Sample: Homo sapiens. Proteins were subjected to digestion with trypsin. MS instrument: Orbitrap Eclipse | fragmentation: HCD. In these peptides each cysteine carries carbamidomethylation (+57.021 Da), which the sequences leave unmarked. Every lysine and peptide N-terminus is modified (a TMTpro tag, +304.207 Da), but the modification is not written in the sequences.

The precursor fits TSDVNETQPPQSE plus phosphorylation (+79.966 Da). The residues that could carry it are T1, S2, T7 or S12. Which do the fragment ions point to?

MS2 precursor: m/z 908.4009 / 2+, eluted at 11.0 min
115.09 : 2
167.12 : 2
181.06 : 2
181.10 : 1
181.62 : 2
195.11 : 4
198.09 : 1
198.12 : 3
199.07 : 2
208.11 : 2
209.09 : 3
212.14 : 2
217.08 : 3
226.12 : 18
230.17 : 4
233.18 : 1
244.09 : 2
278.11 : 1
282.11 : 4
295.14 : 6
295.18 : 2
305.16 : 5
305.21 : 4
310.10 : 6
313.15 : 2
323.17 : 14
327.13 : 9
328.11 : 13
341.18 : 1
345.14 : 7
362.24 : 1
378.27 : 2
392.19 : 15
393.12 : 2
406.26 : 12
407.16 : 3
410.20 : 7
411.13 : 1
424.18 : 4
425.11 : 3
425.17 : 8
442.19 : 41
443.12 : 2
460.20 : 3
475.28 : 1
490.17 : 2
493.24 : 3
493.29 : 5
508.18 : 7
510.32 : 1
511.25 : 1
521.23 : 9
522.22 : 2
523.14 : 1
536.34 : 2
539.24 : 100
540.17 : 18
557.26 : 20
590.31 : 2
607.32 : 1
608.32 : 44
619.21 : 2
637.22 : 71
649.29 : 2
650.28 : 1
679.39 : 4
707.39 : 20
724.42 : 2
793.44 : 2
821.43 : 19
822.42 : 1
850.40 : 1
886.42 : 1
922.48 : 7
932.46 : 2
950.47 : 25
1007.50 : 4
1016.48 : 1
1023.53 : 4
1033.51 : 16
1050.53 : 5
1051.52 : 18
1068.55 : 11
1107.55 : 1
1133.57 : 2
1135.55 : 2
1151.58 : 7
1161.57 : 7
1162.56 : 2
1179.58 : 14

Answer: S12 (TSDVNETQPPQS[+79.9663]E). With the modification on S12 there is a fit to y(4) at 540.17, y(5) at 637.22 and b(7) at 1051.52; with it on T7 there is not. When tested against b(3) at 608.32, y(5) at 637.22 and b(6) at 950.47, the placement at S12 holds and the placement at S2 does not. S12 accounts for b(3) at 608.32, y(5) at 637.22 and b(6) at 950.47, which T1 cannot do.

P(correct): 99%
Annotation:
ion	m/z
internal PP-CO	167.12
internal PP	195.11
internal QP-CO	198.12
y(2)-H3PO4	217.08
internal QP	226.12
internal NE	244.09
cleaved tag	305.21
internal QPP	323.17
y(3)-H3PO4	345.14
a(1)	378.27
internal PQS[+79.9663]	393.12
b(1)	406.26
y(3)-H2O	425.11
y(4)-H3PO4	442.19
y(3)	443.12
b(2)-H2O	475.28
internal PPQS[+79.9663]	490.17
b(2)	493.29
y(4)-NH3	523.14
y(5)-H3PO4	539.24
y(4)	540.17
b(3)-H2O	590.31
b(3)	608.32
y(5)-H2O	619.21
y(5)	637.22
a(4)	679.39
b(4)	707.39
a(5)	793.44
b(5)	821.43
a(6)	922.48
b(6)-H2O	932.46
b(6)	950.47
a(7)	1023.53
b(7)-H2O	1033.51
b(7)	1051.52
a(8)	1151.58
b(8)-H2O	1161.57
b(8)-NH3	1162.56
b(8)	1179.58